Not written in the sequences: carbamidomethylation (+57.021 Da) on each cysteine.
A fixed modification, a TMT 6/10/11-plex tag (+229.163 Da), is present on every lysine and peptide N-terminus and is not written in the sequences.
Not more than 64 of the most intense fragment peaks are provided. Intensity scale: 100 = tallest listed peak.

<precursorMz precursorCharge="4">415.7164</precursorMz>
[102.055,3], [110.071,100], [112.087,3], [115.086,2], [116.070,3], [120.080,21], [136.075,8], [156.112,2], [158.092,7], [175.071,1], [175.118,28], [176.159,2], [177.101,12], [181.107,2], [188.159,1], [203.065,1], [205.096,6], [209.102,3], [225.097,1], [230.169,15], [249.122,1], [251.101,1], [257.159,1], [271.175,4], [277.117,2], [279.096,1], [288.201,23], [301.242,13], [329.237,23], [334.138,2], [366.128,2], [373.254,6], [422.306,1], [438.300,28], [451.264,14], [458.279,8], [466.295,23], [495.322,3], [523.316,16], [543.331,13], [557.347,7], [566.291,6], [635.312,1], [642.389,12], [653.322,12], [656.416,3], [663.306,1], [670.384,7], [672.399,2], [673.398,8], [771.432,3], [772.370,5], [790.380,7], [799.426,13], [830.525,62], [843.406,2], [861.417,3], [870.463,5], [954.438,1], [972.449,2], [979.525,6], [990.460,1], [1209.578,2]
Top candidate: VHGFEAHSDYLR
Confidence: 99%
Mass error: -0.2 ppm
Matched intensity: 78%
Protein: Coatomer subunit beta' (NEMVEDRAFT_v1g239070, A7RL77)
Location: 92-103
Observed mass: 1658.836 Da
Order not shown by the fragments: none
Peak identities: 102.055 [Imm-E], 110.071 [Imm-H], 112.087 [Imm-R-NH3], 120.080 [Imm-F], 136.075 [Imm-Y], 158.092 [y(1)-NH3], 175.071 [int. SD-CO], 175.118 [y(1)], 177.101 [int. GF-CO], 181.107 [int. AH-CO], 203.065 [int. SD], 205.096 [int. GF], 209.102 [int. AH], 225.097 [int. HS], 230.169 [cleaved tag], 249.122 [int. FE-CO], 251.101 [int. DY-CO], 271.175 [y(2)-NH3], 277.117 [int. FE], 279.096 [int. DY], 288.201 [y(2)], 301.242 [a(1)], 329.237 [b(1)], 334.138 [int. GFE], 366.128 [int. SDY], 438.300 [a(2)], 451.264 [y(3)], 466.295 [b(2)], 495.322 [a(3)], 523.316 [b(3)], 566.291 [y(4)], 635.312 [y(5)-H2O], 642.389 [a(4)], 653.322 [y(5)], 670.384 [b(4)], 771.432 [a(5)], 772.370 [y(6)-H2O], 790.380 [y(6)], 799.426 [b(5)], 843.406 [y(7)-H2O], 861.417 [y(7)], 870.463 [b(6)], 972.449 [y(8)-H2O], 990.460 [y(8)], 1209.578 [b(9)]

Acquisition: The analysed material came from Nematostella vectensis. Digestion was done with trypsin. The mass spectrometer used for acquisition was Q Exactive.